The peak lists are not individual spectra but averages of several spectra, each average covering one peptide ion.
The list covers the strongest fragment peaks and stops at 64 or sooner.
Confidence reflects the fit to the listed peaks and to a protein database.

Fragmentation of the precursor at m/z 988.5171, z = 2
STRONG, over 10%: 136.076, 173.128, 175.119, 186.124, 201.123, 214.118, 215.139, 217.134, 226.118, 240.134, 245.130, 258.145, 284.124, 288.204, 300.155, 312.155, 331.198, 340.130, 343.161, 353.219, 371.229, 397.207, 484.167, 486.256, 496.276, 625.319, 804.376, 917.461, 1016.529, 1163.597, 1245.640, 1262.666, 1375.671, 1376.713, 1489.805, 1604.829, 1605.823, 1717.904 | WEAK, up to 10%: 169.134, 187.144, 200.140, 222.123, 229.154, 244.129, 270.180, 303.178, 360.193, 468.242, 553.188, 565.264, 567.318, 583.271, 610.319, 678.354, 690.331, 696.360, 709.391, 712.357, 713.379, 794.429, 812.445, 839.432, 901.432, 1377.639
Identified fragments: 175.119 [y1]; 303.178 [y2]; 690.331 [y5]; 804.376 [y6]; 917.461 [y7]; 1016.529 [y8]; 1163.597 [y9]; 1262.666 [y10]; 258.145 [b2]; 371.229 [b3]; 486.256 [b4]; 1245.640 [y10-NH3]; 240.134 [b2-H2O]; 353.219 [b3-H2O]; 468.242 [b4-H2O]; 583.271 [b5-H2O]; 696.360 [b6-H2O]
Possible sequences:
- EKLDN(+0.98)LVFVINC(+57.02)NLQR | 99%
PTMs: deamidation on N5 and carbamidomethylation on C12 | Molecular formula: C86H142N24O27S | Explained intensity: 43% | Cleavages seen: 11 of 15 | Source protein: Pyruvate dehydrogenase E1 component (aceE, P0AFG8) | Position in protein: 249-264 | Taxon: Escherichia coli

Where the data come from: Organism of origin: Escherichia coli. Fragmentation: HCD.